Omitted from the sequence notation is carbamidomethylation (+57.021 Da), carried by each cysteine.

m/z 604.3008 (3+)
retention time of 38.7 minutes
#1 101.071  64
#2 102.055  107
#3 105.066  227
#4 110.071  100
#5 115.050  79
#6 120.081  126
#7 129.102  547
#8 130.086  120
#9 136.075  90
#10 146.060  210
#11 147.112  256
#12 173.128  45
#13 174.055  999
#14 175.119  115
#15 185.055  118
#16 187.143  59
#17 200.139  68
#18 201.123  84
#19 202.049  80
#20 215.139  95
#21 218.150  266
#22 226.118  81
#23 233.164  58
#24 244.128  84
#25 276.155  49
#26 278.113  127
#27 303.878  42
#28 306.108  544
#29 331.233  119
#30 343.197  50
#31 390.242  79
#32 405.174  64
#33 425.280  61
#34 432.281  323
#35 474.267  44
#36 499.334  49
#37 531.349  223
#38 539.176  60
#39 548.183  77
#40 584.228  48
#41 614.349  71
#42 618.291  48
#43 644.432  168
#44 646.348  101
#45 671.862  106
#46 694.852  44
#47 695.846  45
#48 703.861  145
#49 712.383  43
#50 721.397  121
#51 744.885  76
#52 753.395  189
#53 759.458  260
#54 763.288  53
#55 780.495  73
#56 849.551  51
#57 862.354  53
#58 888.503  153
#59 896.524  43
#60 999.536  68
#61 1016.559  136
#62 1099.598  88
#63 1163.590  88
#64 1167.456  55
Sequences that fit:
- SW[Dioxidation]VDKM[Oxidation]QEDLVTLAK	0.90
Chemical formula: C78H127N19O28S
Precursor mass error: -0.7 ppm
Intensity explained: 62%
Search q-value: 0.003
Source protein: Voltage-dependent calcium channel subunit alpha-2/delta-1 (CACNA2D1, P54289)
Protein positions: 35-49
Protein's organism: Homo sapiens
Order not fixed by the main ion series: S1-W2
Assignments: 129.102 y1-H2O, 306.108 b2, 432.281 y4, 218.150 y2, 759.458 y7, 147.112 y1, 531.349 y5, 753.395 y13²⁺, 644.432 y6, 888.503 y8, 703.861 y12²⁺, 1016.559 y9, 278.113 a2, 721.397 y13-CH4SO²⁺, 130.086 y1-NH3, 331.233 y3, 102.055 imm(E), 671.862 y12-CH4SO²⁺, 646.348 y11²⁺, 215.139 int(TL), 1163.590 y10, 1099.598 y10-CH4SO, 201.123 y2-NH3, 244.128 int(DK), 744.885 y13-NH3²⁺, 614.349 y11-CH4SO²⁺, 200.139 y2-H2O, 999.536 y9-NH3, 101.071 imm(Q), 405.174 b3, 187.143 int(TL-CO), 1167.456 b9, 343.197 int(VDK), 584.228 b9²⁺, 694.852 y12-H2O²⁺

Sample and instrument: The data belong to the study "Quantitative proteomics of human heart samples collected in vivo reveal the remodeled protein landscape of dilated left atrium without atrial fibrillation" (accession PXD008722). The specimen is from Homo sapiens. Digestion protease: trypsin. Acquisition: HCD on Q Exactive.